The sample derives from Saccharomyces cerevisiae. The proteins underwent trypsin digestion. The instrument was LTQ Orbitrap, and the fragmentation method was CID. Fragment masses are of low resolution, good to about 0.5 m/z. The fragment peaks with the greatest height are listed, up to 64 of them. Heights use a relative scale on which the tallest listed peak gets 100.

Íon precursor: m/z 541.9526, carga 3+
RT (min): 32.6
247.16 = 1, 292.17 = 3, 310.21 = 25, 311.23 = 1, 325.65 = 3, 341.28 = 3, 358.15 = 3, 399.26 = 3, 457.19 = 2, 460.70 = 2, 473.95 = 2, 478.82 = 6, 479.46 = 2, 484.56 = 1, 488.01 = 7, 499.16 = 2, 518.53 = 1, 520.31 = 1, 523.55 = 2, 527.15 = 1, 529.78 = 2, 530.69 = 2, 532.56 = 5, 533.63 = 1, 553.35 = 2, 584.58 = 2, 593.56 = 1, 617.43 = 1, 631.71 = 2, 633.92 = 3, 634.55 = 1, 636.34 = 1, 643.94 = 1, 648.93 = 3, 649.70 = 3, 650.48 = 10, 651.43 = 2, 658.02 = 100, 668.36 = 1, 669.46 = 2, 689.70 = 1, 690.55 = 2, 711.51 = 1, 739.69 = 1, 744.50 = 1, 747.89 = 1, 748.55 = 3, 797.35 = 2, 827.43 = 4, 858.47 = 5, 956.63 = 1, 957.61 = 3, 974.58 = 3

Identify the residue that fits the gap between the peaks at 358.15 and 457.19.
With a residue mass of 99.07, valine (V) matches the gap of 99.04.

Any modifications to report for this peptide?
The answer is yes: acetylation on the N-terminus.

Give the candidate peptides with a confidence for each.
(ac)-SDLVNKKFPAGDYK (confident, 99%)

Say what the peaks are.
292.17: y2-H2O, 310.21: y2, 358.15: b3, 399.26: y7²⁺, 457.19: b4, 478.82: b8-H2O²⁺, 584.58: y10²⁺, 633.92: y11²⁺, 648.93: b12-H2O²⁺, 650.48: y6, 651.43: y6 M+1, 658.02: b12²⁺, 690.55: y12²⁺, 827.43: b7, 974.58: b8

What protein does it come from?
Peroxiredoxin AHP1 (AHP1, P38013), residues 2 to 15.